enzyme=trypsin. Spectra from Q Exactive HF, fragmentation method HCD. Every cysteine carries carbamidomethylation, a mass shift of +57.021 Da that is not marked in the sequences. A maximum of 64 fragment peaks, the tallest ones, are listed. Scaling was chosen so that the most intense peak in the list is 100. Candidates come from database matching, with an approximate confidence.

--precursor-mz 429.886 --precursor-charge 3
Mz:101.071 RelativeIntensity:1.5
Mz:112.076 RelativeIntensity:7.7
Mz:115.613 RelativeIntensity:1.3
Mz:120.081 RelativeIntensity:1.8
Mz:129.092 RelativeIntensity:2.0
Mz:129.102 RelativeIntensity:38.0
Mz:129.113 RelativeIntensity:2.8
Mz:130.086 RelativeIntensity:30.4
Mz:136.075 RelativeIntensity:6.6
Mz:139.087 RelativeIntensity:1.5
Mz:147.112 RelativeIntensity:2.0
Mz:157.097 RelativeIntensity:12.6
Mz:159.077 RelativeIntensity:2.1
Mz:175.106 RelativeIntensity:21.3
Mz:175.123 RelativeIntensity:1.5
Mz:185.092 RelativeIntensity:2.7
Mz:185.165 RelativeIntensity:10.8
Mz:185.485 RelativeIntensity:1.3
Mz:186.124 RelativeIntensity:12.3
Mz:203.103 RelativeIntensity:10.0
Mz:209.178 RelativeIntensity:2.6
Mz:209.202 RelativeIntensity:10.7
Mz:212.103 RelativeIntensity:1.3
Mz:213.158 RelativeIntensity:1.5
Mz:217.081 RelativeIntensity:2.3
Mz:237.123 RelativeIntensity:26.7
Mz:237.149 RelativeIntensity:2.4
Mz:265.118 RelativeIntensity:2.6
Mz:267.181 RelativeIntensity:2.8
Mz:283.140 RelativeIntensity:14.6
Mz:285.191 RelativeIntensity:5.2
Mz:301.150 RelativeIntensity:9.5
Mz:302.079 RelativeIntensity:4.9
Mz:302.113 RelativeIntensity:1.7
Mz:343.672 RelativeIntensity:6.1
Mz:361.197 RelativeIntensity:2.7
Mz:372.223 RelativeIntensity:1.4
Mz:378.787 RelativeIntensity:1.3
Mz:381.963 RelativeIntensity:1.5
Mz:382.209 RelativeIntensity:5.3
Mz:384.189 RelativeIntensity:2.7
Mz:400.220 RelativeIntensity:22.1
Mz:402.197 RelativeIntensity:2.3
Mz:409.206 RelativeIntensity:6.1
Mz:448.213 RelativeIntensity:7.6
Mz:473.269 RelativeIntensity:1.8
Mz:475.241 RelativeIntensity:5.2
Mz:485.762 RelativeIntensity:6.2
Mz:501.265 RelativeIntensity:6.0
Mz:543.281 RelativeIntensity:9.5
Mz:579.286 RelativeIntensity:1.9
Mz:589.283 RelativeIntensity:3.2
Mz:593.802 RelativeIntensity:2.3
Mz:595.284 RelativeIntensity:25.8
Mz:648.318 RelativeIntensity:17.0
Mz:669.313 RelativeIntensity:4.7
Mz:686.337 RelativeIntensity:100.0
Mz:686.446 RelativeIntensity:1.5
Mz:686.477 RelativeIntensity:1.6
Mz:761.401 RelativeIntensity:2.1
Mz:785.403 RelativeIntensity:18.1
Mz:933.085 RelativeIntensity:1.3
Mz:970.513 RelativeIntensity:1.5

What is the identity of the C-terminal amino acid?
R (arginine).

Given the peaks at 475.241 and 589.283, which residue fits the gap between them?
Between the peaks lies a gap of 114.042, matching asparagine (N), for which the residue mass is 114.043.

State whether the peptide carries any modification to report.
No modification to report.

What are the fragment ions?
129.113 (R immonium), 175.106 (a2), 185.092 (b2-H2O), 203.103 (b2), 285.191 (int. GKV), 301.150 (int. DGK), 343.672 (y5 2+), 361.197 (y2), 400.220 (int. DGKV), 402.197 (int. TDGK), 475.241 (y3), 485.762 (y8 2+), 543.281 (y9 2+), 589.283 (y4), 593.802 (y10 2+), 669.313 (y5-NH3), 686.337 (y5), 785.403 (y6), 970.513 (y8)

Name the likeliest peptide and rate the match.
1. TTDGKVPNNWR: 99%

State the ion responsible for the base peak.
You are looking at y5 at m/z 686.337, which corresponds to the last 5 residues (PNNWR), charge 1+.

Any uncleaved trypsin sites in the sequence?
The peptide has 1, after K5.

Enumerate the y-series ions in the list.
y2, y3, y4, y5, y6, y8, y9 and y10.

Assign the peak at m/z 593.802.
The peak at m/z 593.802 is y10 2+: the last 10 residues (TDGKVPNNWR), charge 2+.